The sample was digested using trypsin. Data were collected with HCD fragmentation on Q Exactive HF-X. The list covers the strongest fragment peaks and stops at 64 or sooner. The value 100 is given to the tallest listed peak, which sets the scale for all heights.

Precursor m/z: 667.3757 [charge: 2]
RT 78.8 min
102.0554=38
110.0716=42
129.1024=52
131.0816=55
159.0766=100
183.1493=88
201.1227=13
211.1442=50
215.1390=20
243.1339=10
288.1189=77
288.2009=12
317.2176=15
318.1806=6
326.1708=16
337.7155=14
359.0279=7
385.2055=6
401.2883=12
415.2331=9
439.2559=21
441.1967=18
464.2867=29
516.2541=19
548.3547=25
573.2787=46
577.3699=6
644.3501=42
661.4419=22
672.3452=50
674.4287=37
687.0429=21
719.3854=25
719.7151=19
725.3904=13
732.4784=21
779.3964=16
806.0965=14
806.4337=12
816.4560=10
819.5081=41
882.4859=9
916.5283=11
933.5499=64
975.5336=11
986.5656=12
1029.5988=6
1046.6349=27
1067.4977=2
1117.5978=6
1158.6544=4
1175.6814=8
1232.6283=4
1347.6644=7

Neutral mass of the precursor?
The neutral mass is 1332.737 Da, from (m/z − 1.00728) × 2.

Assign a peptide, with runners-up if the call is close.
* SAELNSALFLLR, probability 0.99

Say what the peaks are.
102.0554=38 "immonium E"
110.0716=42 "unassigned"
129.1024=52 "unassigned"
131.0816=55 "a(2)"
159.0766=100 "b(2)"
183.1493=88 "unassigned"
201.1227=13 "unassigned"
211.1442=50 "unassigned"
215.1390=20 "unassigned"
243.1339=10 "unassigned"
288.1189=77 "b(3)"
288.2009=12 "y(2)"
317.2176=15 "unassigned"
318.1806=6 "unassigned"
326.1708=16 "unassigned"
337.7155=14 "unassigned"
359.0279=7 "unassigned"
385.2055=6 "unassigned"
401.2883=12 "y(3)"
415.2331=9 "unassigned"
439.2559=21 "unassigned"
441.1967=18 "unassigned"
464.2867=29 "unassigned"
516.2541=19 "unassigned"
548.3547=25 "y(4)"
573.2787=46 "unassigned"
577.3699=6 "unassigned"
644.3501=42 "unassigned"
661.4419=22 "y(5)"
672.3452=50 "unassigned"
674.4287=37 "unassigned"
687.0429=21 "unassigned"
719.3854=25 "unassigned"
719.7151=19 "unassigned"
725.3904=13 "unassigned"
732.4784=21 "y(6)"
779.3964=16 "unassigned"
806.0965=14 "unassigned"
806.4337=12 "unassigned"
816.4560=10 "unassigned"
819.5081=41 "y(7)"
882.4859=9 "unassigned"
916.5283=11 "y(8)-NH3"
933.5499=64 "y(8)"
975.5336=11 "unassigned"
986.5656=12 "unassigned"
1029.5988=6 "y(9)-NH3"
1046.6349=27 "y(9)"
1067.4977=2 "unassigned"
1117.5978=6 "unassigned"
1158.6544=4 "y(10)-NH3"
1175.6814=8 "y(10)"
1232.6283=4 "unassigned"
1347.6644=7 "unassigned"
Likely also present: RFPDGVPLLDPIDDMGIQDQGLKK (4+), giving 516.2541 -> b(4), 573.2787 -> b(5), 672.3452 -> b(6), 816.4560 -> y(7), 882.4859 -> b(8), 986.5656 -> y(9), 1117.5978 -> y(10), 1232.6283 -> y(11), 1347.6644 -> y(12)